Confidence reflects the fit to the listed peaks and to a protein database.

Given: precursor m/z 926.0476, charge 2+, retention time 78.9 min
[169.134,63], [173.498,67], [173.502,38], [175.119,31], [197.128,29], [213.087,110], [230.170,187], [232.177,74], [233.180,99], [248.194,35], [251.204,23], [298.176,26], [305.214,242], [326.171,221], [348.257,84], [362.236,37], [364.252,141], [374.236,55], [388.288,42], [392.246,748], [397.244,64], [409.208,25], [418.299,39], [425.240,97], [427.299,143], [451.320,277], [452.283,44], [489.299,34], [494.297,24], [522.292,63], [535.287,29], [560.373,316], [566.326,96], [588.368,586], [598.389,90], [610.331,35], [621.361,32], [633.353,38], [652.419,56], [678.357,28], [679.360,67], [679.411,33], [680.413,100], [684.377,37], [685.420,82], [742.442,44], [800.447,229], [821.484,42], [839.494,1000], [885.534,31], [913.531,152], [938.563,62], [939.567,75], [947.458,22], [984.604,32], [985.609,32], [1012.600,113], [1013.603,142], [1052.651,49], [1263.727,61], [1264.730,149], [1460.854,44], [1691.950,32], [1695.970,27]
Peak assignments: 451.320 is y1, 598.389 is y2, 742.442 is y4, 839.494 is y5, 938.563 is y6, 1263.727 is y9, 392.246 is b1, 489.299 is b2, 588.368 is b3, 685.420 is b4, 800.447 is b5, 913.531 is b6, 1012.600 is b7, 821.484 is y5-H2O, 364.252 is a1, 560.373 is a3, 885.534 is a6, 984.604 is a7, 169.134 is int(PV-CO), 197.128 is int(PV), 213.087 is int(PD), 326.171 is int(PDL), 409.208 is int(PVPD), 425.240 is int(VPDL), 522.292 is int(PVPDL), 621.361 is int(PVPDLV), 305.214 is tag ion, 985.609 is a7 isotope, 1013.603 is b7 isotope
Potential peptides:
  (+304.21)-SPVPDLVPGSFK(+304.21), almost certain, 99%
Mods: a TMTpro tag on the N-terminus and a TMTpro tag on K12
Chemical formula: C74[13C]14H141N15[15N]4O23
Precursor mass error: +0.4 ppm
Observed mass: 1850.081 Da

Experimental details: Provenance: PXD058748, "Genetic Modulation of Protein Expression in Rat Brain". Taxonomy: Rattus norvegicus. Experimental condition: material: whole brain. The peptides result from digestion with trypsin. Instrument used: Orbitrap Fusion. Fragmentation used: HCD.